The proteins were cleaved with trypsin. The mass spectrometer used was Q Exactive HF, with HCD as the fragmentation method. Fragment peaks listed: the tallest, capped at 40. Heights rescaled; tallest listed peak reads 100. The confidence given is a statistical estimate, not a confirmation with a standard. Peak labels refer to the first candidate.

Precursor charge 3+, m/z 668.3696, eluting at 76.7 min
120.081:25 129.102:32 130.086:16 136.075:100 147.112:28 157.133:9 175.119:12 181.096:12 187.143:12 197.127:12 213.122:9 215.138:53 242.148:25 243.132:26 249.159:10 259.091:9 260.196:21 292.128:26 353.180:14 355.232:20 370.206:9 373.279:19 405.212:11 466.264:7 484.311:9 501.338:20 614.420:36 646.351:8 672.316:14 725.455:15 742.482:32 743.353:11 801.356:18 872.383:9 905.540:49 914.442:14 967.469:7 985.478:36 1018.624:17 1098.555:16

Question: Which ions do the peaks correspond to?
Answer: 129.102 y1-H2O, 130.086 y1-NH3, 136.075 Y immonium, 147.112 y1, 187.143 y3++, 215.138 a2, 242.148 int. QI, 243.132 b2, 259.091 int. EE, 260.196 y2, 292.128 int. YQ, 355.232 int. IQL, 370.206 int. QIQ, 373.279 y3, 405.212 int. LYQ, 484.311 y4-NH3, 501.338 y4, 614.420 y5, 672.316 b6, 725.455 y6-NH3, 742.482 y6, 801.356 b7, 905.540 y7, 914.442 b8, 967.469 b9-H2O, 985.478 b9, 1018.624 y8, 1098.555 b10

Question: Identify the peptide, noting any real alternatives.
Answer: LEN(deam)GKEELALYQIQLLK
How sure: 95%
Other possibilities: none close

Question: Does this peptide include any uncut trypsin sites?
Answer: 1; cleavage was missed after K5.

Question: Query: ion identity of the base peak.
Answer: m/z 136.075 is due to Y immonium, that is, the immonium ion of tyrosine.

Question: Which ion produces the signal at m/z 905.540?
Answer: The ion y7 gives the peak at m/z 905.540; it corresponds to the last 7 residues (YQIQLLK), charge 1+.

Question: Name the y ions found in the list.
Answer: y1, y2, y3, y4, y5, y6, y7 and y8.